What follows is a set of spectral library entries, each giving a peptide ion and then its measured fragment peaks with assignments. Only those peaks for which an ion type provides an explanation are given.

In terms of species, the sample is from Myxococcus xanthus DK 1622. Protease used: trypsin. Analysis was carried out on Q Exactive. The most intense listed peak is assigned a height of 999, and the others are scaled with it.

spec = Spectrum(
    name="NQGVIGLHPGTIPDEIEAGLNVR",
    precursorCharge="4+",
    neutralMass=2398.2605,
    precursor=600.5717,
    mz=[175.1193, 201.0871, 213.0869, 215.1388, 226.0825, 228.1336, 243.1086, 243.1339, 274.1863, 283.1028, 285.1553, 300.1309, 342.1291, 371.2038, 382.1725, 388.2295, 399.1978, 501.3137, 558.3359, 581.2914, 629.3732, 700.3734, 740.4063, 758.4140, 764.8885, 819.4415, 871.5053, 1170.6401, 1187.6615],
    intensity=[196, 50, 300, 104, 222, 81, 555, 147, 128, 91, 84, 366, 643, 216, 96, 312, 238, 202, 990, 41, 999, 41, 110, 940, 92, 47, 105, 41, 186],
    annotation=["y1", "internal-EA", "internal-PD", "internal-TI", "b2-NH3", "internal-LN", "b2", "internal-EI", "y2", "b3-NH3", "internal-QGV", "b3", "internal-PDE", "y3-NH3", "b4-NH3", "y3", "b4", "y4", "y5", "internal-PGTIPD", "y6", "b14 2+", "y7-H2O", "y7", "b15 2+", "b8", "y8", "b12-NH3", "b12"]
)
Match confidence: confident, 99%

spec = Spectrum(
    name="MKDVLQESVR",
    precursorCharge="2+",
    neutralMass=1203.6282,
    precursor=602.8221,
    mz=[84.0452, 84.0814, 86.0969, 101.0715, 102.0554, 104.0532, 158.0923, 175.1189, 243.1149, 260.1426, 343.1985, 361.2170, 371.1924, 375.1696, 490.2645, 537.2993, 618.3214, 731.4049, 830.4736, 945.5004, 1073.5917],
    intensity=[202, 552, 374, 62, 177, 297, 46, 501, 44, 191, 42, 49, 119, 199, 69, 126, 173, 421, 275, 999, 55],
    annotation=["imm. E-H2O", "imm. K-NH3", "imm. L/I", "imm. Q", "imm. E", "imm. M", "y1-NH3", "y1", "b2-NH3", "b2", "internal-KDV", "y3", "internal-LQE", "b3", "y4", "y9 2+", "y5", "y6", "y7", "y8", "y9"]
)
Match confidence: confident, 99%

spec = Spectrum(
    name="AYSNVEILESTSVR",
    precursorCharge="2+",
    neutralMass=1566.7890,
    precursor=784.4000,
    mz=[136.0759, 175.1192, 202.0823, 207.1130, 235.1074, 301.1514, 304.1281, 418.1736, 419.1570, 462.2672, 507.2557, 518.2251, 535.2496, 549.2996, 678.3434, 791.4247, 904.5071, 1015.5358, 1033.5524, 1132.6250, 1246.6752, 1333.6969],
    intensity=[563, 312, 287, 501, 335, 110, 65, 103, 75, 71, 65, 70, 140, 318, 425, 674, 479, 100, 999, 206, 135, 292],
    annotation=["imm. Y", "y1", "internal-SN", "a2", "b2", "internal-SNV", "b3-H2O", "b4-H2O", "b4-NH3", "y4", "a5", "b5-NH3", "b5", "y5", "y6", "y7", "y8", "y9-H2O", "y9", "y10", "y11", "y12"]
)
Match confidence: confident, 99%

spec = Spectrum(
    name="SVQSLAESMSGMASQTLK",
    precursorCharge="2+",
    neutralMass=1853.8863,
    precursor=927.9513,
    mz=[129.1025, 147.1128, 159.1128, 187.1077, 198.0872, 201.0869, 201.1229, 216.0978, 228.1347, 297.1554, 311.1713, 315.1661, 329.1823, 361.2439, 384.1879, 400.2191, 402.1982, 489.3037, 497.2753, 568.3129, 576.3355, 647.3701, 778.4157, 825.8901, 835.4342, 922.4625, 1035.4958, 1053.5083, 1140.5378, 1269.5765, 1322.6169, 1340.6183, 1453.6984],
    intensity=[168, 156, 524, 381, 277, 110, 113, 305, 122, 133, 199, 408, 150, 212, 489, 120, 251, 119, 258, 71, 364, 290, 170, 100, 290, 546, 58, 358, 691, 618, 117, 999, 178],
    annotation=["y1-H2O", "y1", "a2", "b2", "internal-QS-H2O", "internal-AE", "internal-SL", "internal-QS", "internal-VQ", "b3-H2O", "internal-QSL-H2O", "b3", "internal-QSL", "y3", "b4-H2O", "internal-QSLA", "b4", "y4", "b5-H2O", "b6-H2O", "y5", "y6", "y7", "y16-H2O 2+", "y8", "y9", "y10-H2O", "y10", "y11", "y12", "y13-H2O", "y13", "y14"]
)
Match confidence: confident, 99%